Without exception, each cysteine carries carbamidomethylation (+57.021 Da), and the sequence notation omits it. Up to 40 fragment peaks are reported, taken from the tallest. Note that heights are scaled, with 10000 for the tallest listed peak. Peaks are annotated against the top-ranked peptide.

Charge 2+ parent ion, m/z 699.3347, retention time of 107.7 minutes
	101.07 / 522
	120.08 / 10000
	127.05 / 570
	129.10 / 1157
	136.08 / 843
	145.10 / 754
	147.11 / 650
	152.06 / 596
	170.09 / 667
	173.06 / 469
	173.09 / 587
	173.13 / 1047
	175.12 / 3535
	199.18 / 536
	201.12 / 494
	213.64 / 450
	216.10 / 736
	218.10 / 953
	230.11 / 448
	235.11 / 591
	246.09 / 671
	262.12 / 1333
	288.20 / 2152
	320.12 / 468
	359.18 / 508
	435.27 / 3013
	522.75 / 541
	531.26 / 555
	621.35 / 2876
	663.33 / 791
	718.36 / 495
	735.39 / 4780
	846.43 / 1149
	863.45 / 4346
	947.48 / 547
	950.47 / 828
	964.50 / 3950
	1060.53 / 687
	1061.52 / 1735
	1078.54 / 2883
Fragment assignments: 175.12 = y(1) | 288.20 = y(2) | 435.27 = y(3) | 621.35 = y(4) | 735.39 = y(5) | 863.45 = y(6) | 964.50 = y(7) | 1078.54 = y(8) | 173.06 = b(2) | 320.12 = b(3) | 718.36 = y(5)-NH3 | 846.43 = y(6)-NH3 | 947.48 = y(7)-NH3 | 1060.53 = y(8)-H2O | 1061.52 = y(8)-NH3 | 531.26 = y(8)-NH3 2+ | 216.10 = NT internal | 230.11 = TQ internal | 262.12 = FN internal | 101.07 = Imm-Q | 120.08 = Imm-F
Interpretation: GDFNTQNWFLR (secure)
Modified residues: none
Calculated mass: 1396.6524 Da
Precursor error: +1.8 ppm
Matched intensity: 78%

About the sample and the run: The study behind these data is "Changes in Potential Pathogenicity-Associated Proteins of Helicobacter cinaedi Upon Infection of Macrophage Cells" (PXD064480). Organism of origin: Helicobacter cinaedi CCUG 18818 = ATCC BAA-847. Experimental condition: strain: ATCC BAA-847. enzyme=trypsin. Source instrument: Q Exactive HF.